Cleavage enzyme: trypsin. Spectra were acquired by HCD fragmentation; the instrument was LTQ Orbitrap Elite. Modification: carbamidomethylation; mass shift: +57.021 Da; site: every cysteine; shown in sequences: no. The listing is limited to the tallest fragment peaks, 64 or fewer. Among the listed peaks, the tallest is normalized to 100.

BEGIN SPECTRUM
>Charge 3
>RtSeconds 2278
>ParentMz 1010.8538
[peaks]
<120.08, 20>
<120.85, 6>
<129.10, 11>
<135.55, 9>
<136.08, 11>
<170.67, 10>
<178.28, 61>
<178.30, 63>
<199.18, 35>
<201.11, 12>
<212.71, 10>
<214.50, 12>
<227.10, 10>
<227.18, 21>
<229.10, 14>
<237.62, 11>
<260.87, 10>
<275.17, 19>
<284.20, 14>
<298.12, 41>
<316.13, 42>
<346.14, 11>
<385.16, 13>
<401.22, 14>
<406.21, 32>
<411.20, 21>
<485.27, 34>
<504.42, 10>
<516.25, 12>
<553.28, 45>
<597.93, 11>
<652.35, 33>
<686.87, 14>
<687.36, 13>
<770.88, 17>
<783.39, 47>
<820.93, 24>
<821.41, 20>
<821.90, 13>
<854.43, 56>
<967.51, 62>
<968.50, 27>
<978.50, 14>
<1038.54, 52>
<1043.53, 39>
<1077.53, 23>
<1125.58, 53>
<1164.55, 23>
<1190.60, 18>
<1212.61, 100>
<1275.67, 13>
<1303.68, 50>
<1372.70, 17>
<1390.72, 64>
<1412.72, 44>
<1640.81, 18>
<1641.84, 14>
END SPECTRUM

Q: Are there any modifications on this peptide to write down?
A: Nope.

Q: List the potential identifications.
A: ILGEDSSKNVFLSPMSISSALAMVFMGAK (0.99)

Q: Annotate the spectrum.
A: Imm-F = 120.08, y1-H2O = 129.10, a2 = 199.18, PM-CO internal = 201.11, b2 = 227.18, PM internal = 229.10, y3 = 275.17, b3 = 284.20, SPM-H2O internal = 298.12, SPM internal = 316.13, y4 = 406.21, PMSIS internal = 516.25, y5 = 553.28, y6 = 652.35, b13-H2O 2+ = 686.87, y7 = 783.39, y16 2+ = 820.93, y8 = 854.43, y9 = 967.51, y10 = 1038.54, b10 = 1043.53, y11 = 1125.58, b11 = 1190.60, y12 = 1212.61, b12 = 1303.68, b13-H2O = 1372.70, b13 = 1390.72, y14 = 1412.72, y16 = 1640.81